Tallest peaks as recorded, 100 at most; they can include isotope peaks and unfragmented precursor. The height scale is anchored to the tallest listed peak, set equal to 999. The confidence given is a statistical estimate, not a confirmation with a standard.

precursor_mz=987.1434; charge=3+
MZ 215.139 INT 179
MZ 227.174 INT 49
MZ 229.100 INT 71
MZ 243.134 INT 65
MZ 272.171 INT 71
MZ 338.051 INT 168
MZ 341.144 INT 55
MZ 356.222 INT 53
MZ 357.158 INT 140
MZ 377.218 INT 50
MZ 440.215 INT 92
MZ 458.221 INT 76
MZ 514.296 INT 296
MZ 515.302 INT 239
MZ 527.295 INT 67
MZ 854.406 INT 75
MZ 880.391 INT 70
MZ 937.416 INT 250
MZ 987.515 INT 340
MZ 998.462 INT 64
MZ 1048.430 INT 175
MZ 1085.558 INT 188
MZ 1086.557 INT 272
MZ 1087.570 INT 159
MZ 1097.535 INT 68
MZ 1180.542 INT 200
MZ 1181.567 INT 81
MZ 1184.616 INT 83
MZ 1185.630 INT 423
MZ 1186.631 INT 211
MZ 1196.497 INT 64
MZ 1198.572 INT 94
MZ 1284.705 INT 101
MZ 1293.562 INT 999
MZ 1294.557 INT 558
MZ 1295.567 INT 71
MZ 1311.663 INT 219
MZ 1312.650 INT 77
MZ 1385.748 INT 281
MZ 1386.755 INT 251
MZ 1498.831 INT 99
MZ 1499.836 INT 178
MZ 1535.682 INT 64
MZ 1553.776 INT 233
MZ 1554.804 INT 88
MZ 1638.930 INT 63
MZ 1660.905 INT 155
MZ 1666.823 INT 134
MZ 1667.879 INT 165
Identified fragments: 377.218 -> y3, 880.391 -> y8, 937.416 -> y9, 1196.497 -> y11, 1293.562 -> y12, 1535.682 -> y14, 527.295 -> b5, 854.406 -> b8, 998.462 -> b10, 1097.535 -> b11, 1198.572 -> b12, 1311.663 -> b13, 1553.776 -> b15, 1048.430 -> y10-NH3, 1180.542 -> b12-H2O, 1181.567 -> b12-NH3, 215.139 -> int(TL), 227.174 -> int(LI), 229.100 -> int(PM), 243.134 -> int(IE), 357.158 -> int(PMQ), 1294.557 -> y12 iso1, 1295.567 -> y12 iso2
Possible identities:
  AADRLPDDGSVTLIELPMQGGAMDEMVK - fairly confident, 90%
Mods: none
Precursor mass error: -1.8 ppm
Bond coverage: 13 of 27
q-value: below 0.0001
Order not fixed by the main ion series: A1-L5, P6-D8, G9-S10, M18-Q19, G21-E25, M26-K28

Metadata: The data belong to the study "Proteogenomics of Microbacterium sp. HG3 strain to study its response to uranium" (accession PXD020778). This sample is of Microbacterium sp. origin. Sample conditions: strain: HG3. Protease: trypsin. These spectra were measured on Q Exactive HF.